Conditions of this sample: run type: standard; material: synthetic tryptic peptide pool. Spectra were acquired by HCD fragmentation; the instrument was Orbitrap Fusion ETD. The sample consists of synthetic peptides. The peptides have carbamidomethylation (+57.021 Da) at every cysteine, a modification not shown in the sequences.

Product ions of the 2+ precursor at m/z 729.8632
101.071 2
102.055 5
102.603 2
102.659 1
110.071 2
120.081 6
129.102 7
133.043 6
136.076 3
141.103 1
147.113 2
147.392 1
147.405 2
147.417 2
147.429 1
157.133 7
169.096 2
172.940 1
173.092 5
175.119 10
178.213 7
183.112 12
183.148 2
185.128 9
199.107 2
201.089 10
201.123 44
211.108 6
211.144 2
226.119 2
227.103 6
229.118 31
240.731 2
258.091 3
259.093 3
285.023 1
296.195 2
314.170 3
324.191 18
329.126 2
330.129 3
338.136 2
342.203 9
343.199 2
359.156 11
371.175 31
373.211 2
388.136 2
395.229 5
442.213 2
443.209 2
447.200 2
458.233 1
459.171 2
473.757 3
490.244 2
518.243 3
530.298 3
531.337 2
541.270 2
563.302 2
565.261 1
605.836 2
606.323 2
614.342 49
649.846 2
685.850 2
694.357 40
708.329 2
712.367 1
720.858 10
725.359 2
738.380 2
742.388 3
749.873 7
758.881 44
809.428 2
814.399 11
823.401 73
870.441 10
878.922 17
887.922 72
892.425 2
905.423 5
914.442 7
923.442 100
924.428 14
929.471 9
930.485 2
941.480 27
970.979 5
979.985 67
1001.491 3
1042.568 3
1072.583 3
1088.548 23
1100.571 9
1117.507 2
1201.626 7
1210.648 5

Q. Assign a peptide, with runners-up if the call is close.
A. CPLFAQQRVPEGG, 0.99

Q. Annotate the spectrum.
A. {"101.071": "imm(Q)", "102.055": "imm(E)", "120.081": "imm(F)", "133.043": "a1", "258.091": "b2", "359.156": "y4", "371.175": "b3", "490.244": "a4", "518.243": "b4", "649.846": "y12^2", "720.858": "parent-18^2", "725.359": "y7-17", "742.388": "y7", "870.441": "y8", "941.480": "y9", "1001.491": "b8", "1072.583": "a9", "1088.548": "y10", "1100.571": "b9", "1201.626": "y11"}